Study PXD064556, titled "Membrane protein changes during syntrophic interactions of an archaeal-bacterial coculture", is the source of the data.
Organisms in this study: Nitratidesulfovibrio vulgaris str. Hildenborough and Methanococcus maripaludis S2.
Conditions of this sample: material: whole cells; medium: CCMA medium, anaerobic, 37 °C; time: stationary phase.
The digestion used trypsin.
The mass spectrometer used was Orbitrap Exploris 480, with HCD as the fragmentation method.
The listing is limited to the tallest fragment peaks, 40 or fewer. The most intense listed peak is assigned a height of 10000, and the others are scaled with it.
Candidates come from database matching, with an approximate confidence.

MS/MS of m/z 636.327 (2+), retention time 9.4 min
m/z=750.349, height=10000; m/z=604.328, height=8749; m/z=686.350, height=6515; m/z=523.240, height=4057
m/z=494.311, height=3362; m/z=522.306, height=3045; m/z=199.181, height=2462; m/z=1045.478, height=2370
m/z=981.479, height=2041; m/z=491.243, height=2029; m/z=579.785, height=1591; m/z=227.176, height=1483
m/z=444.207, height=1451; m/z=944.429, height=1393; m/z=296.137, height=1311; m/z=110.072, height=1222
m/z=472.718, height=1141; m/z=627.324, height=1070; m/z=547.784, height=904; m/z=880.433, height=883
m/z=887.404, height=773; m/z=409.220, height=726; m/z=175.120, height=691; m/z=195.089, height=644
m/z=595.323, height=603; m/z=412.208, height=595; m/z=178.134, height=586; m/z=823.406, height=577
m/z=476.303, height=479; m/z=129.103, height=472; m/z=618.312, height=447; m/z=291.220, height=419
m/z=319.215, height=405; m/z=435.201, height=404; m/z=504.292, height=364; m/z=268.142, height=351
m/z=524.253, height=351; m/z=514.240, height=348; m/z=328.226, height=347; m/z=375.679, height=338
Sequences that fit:
- LLTGHPEM(+15.99)TTR | firm, 99%
Modifications: oxidation on M8
Elemental formula: C53H90N16O18S
Monoisotopic mass: 1270.6340 Da
Explained intensity: 94%
Bond coverage: 7 of 10
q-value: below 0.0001
Observed mass: 1270.639 Da
Peak annotations: 110.072 (imm H); 175.120 (y1); 195.089 (int GH); 199.181 (a2); 227.176 (b2); 296.137 (int TGH); 328.226 (b3); 375.679 (y6++); 409.220 (int LTGH); 412.208 (y7-CH4SO++); 435.201 (y7-H2O++); 444.207 (y7++); 472.718 (y8++); 491.243 (y9-CH4SO++); 494.311 (a5); 504.292 (b5-H2O); 514.240 (y9-H2O++); 522.306 (b5); 523.240 (y9++); 524.253 (y4); 547.784 (y10-CH4SO++); 579.785 (y10++); 604.328 (parent-CH4SO++); 627.324 (parent-H2O++); 686.350 (y6-CH4SO); 750.349 (y6); 823.406 (y7-CH4SO); 880.433 (y8-CH4SO); 887.404 (y7); 944.429 (y8); 981.479 (y9-CH4SO); 1045.478 (y9)